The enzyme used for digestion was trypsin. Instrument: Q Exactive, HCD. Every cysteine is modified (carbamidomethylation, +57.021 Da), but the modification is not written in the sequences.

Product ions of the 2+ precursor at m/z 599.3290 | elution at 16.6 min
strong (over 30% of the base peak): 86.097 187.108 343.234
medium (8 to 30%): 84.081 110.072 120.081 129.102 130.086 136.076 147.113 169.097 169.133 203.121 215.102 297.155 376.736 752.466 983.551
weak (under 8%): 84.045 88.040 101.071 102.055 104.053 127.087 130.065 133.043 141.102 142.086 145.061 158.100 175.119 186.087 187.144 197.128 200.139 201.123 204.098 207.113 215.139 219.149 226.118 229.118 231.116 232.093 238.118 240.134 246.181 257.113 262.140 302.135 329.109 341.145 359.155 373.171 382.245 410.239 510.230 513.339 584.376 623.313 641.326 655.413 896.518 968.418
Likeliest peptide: DVSGSPAAGIPVK [secure, 99%]
Molecular formula: C52H88N14O18; Calculated mass: 1196.6401 Da; Share of listed intensity explained: 70%; Backbone bonds with an ion: 10 of 12; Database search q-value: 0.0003; Neutral mass: 1196.643 Da
Fragment matches: 84.081 imm. K-17; 86.097 imm. L/I; 88.040 a1; 129.102 y1-18; 130.086 y1-17; 141.102 internal PA-28; 145.061 internal SG; 147.113 y1; 169.097 internal PA; 169.133 internal PV-28; 187.108 a2; 197.128 internal PV; 215.102 b2; 232.093 internal SGS; 240.134 internal PAA; 246.181 y2; 297.155 internal PAAG; 302.135 b3; 341.145 b4-18; 343.234 y3; 359.155 b4; 376.736 y8^2; 410.239 internal PAAGI; 513.339 y5; 584.376 y6; 655.413 y7; 752.466 y8; 896.518 y10; 983.551 y11